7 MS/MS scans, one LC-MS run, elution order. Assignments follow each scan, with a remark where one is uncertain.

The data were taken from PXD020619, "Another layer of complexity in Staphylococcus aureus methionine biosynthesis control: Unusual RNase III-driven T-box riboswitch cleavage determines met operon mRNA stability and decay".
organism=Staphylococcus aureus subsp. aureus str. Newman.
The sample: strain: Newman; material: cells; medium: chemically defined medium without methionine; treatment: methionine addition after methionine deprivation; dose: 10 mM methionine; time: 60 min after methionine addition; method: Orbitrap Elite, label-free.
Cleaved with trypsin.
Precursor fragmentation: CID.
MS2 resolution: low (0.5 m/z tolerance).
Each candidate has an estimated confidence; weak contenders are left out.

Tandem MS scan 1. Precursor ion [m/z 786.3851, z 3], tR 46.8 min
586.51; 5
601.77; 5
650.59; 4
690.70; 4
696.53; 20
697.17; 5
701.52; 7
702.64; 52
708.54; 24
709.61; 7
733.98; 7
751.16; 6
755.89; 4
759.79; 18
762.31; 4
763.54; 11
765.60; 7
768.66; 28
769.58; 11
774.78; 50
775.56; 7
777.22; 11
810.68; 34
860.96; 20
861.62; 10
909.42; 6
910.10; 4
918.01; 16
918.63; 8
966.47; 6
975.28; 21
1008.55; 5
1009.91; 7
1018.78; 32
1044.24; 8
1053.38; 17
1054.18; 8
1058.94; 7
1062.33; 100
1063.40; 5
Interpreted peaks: 586.51 y4; 701.52 y5; 601.77 y10²⁺; 759.79 y13²⁺; 810.68 y14²⁺; 860.96 y15²⁺; 918.01 y16²⁺; 975.28 y17²⁺; 1018.78 y18²⁺; 1062.33 y19²⁺; 708.54 y19³⁺
Candidates: {"SFSSNNTTTNTSSNNVDILK[Carbamidomethyl]R": "60%", "SFSSNNTTTNTSSNNVD[Carbamidomethyl]ILKR": "10%"}
The fragments leave the site open.

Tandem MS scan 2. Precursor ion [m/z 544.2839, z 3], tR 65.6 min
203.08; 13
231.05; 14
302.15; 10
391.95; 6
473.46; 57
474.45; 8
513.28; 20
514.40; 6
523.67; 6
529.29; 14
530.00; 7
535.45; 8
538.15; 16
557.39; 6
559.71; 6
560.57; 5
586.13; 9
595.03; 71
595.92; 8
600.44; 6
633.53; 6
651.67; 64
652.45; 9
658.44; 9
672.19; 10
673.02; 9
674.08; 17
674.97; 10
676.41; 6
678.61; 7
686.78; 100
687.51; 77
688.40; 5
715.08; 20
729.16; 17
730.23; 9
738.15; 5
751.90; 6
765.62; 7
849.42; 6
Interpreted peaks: 513.28 y4; 391.95 y6²⁺; 473.46 y7²⁺; 538.15 y8²⁺; 595.03 y9²⁺; 651.67 y10²⁺; 686.78 y11²⁺; 557.39 b5; 849.42 b7; 559.71 b9²⁺; 672.19 b11²⁺; 729.16 b12²⁺; 231.05 a2; 302.15 a3; 514.40 y4 13C
Candidates: {"M[Oxidation]E[Dehydrated]ALNEYIRPQLR": "85%"}
Mods: oxidation on M1 and dehydration on E2
Molecular formula: C71H115N21O21S
Calculated mass: 1629.8297 Da
Share of listed intensity explained: 59%
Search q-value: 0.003
Organism: Staphylococcus aureus

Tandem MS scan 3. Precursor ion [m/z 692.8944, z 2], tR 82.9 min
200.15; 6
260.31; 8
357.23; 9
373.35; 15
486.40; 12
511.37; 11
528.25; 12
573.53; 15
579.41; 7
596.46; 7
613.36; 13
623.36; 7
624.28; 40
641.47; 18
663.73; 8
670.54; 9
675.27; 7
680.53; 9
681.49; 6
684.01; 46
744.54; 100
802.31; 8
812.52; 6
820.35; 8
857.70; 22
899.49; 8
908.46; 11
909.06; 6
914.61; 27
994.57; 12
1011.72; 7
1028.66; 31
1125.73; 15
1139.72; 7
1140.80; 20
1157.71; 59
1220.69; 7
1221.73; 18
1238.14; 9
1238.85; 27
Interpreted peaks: 260.31 y2; 373.35 y3; 486.40 y4; 573.53 y5; 744.54 y7; 857.70 y8; 914.61 y9; 1028.66 y10; 1157.71 y11; 579.41 y11²⁺; 357.23 b3; 528.25 b5; 641.47 b6; 812.52 b8; 899.49 b9; 1125.73 b11; 1238.85 b12; 1011.72 y10-NH3; 1139.72 y11-H2O; 511.37 b5-NH3; 623.36 b6-H2O; 624.28 b6-NH3; 680.53 b7-H2O; 994.57 b10-H2O; 1220.69 b12-H2O; 1221.73 b12-NH3; 200.15 a2; 613.36 a6; 684.01 precursor-H2O²⁺
Candidates: {"[Carbamidomethyl]-GIENGIGNSILIK": "60%"}

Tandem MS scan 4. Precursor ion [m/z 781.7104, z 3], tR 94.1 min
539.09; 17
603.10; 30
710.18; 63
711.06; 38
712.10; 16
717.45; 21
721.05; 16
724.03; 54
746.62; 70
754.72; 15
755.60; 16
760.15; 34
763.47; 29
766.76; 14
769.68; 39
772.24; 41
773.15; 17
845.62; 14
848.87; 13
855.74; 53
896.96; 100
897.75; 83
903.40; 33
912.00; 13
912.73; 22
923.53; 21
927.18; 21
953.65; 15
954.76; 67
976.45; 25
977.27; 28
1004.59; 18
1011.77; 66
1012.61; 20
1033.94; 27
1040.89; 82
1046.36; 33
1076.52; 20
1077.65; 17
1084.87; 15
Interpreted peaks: 855.74 y17²⁺; 912.00 y18²⁺; 976.45 y19²⁺; 1011.77 y20²⁺; 1040.89 y21²⁺; 1004.59 b20-H2O²⁺
Candidates: {"DM[Oxidation]GAELGVMISASHNPVADNGIK at M+1": "85%"}
Mods: oxidation on M2
Molecular formula: C97H160N28O35S2
Calculated mass: 2341.1042 Da
Share of listed intensity explained: 19%
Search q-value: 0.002
Organism: Staphylococcus aureus

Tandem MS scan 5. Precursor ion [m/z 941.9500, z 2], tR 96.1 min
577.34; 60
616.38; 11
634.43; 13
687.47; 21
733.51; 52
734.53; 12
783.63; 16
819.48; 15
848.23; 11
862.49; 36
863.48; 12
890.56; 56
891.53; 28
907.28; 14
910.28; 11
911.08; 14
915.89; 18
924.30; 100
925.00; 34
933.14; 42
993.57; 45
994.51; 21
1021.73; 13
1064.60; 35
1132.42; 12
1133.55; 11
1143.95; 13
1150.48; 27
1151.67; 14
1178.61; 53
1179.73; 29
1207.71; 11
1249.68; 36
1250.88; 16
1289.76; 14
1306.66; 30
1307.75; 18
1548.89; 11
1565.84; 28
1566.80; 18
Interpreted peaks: 577.34 y5; 733.51 y7; 862.49 y8; 993.57 y9; 1064.60 y10; 1178.61 y11; 1249.68 y12; 1565.84 y15; 783.63 y15²⁺; 634.43 b5; 819.48 b7; 890.56 b8; 1150.48 b10; 1207.71 b11; 1306.66 b12; 616.38 b5-H2O; 687.47 b6-H2O; 1289.76 b12-NH3; 933.14 precursor-H2O²⁺; 734.53 y7 13C; 863.48 y8 13C; 891.53 b8 13C; 994.51 y9 13C; 1151.67 b10 13C; 1179.73 y11 13C; 1307.75 b12 13C; 1566.80 y15 13C
Candidates: {"[Carbamidomethyl]-IFTNTANAMEGVTDDVK": "60%"}

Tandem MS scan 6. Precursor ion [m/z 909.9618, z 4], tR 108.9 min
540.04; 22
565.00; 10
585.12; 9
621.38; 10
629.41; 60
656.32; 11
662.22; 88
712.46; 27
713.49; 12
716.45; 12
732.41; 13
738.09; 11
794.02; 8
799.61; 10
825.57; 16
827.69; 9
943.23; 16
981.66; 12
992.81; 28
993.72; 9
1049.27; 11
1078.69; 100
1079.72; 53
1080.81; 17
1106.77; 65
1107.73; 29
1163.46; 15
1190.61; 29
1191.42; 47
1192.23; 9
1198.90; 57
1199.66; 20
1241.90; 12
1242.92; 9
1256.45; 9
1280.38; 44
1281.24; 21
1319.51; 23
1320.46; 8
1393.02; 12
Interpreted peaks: 712.46 y6; 825.57 y7; 981.66 y9; 1078.69 y10; 540.04 y10²⁺; 1241.90 y11; 621.38 y11²⁺; 827.69 y15²⁺; 1190.61 y22²⁺; 1393.02 y26²⁺; 716.45 b7; 565.00 b11²⁺; 629.41 b12²⁺; 943.23 b18²⁺; 1049.27 b20²⁺; 1106.77 b21²⁺; 1163.46 b22²⁺; 1198.90 b23²⁺; 1280.38 b24²⁺; 713.49 y6 13C; 1079.72 y10 13C; 1242.92 y11 13C
Candidates: {"M[Oxidation]FS[Dehydrated]PSPAHFGAEPNSNTNVIDLAYPGVLPVVNKR": "15%", "M[Oxidation]FSPS[Dehydrated]PAHFGAEPNSNTNVIDLAYPGVLPVVNKR": "15%", "M[Oxidation]FSPSPAHFGAE[Dehydrated]PNSNTNVIDLAYPGVLPVVNKR": "5%"}
The fragments leave the site open.

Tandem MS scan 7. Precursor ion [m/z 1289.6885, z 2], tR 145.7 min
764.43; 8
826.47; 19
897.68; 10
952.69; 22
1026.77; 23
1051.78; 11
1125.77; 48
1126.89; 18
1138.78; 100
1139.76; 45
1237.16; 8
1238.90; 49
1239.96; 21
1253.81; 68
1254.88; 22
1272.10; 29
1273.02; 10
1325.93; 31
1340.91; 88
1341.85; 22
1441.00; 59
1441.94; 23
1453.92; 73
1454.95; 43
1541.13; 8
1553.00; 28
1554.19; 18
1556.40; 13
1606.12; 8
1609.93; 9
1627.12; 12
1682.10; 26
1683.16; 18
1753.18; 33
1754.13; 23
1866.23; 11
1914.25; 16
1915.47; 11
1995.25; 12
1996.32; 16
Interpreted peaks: 952.69 y8; 1051.78 y9; 1138.78 y10; 1253.81 y11; 1340.91 y12; 1453.92 y13; 1553.00 y14; 1682.10 y15; 1753.18 y16; 1866.23 y17; 1995.25 y18; 897.68 b8; 1026.77 b9; 1125.77 b10; 1238.90 b11; 1325.93 b12; 1441.00 b13; 1627.12 b15; 1914.25 b18; 1609.93 b15-NH3; 1126.89 b10 13C; 1139.76 y10 13C; 1239.96 b11 13C; 1254.88 y11 13C; 1341.85 y12 13C; 1441.94 b13 13C; 1454.95 y13 13C; 1554.19 y14 13C; 1683.16 y15 13C; 1754.13 y16 13C; 1996.32 y18 13C
Candidates: {"KQLVDEIAEVLSN[Deamidated]SVSTVIVDYR": "98%"}
Mods: deamidation on N13
Molecular formula: C113H188N28O40
Calculated mass: 2577.3538 Da
Share of listed intensity explained: 90%
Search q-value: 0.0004
Organism: Staphylococcus aureus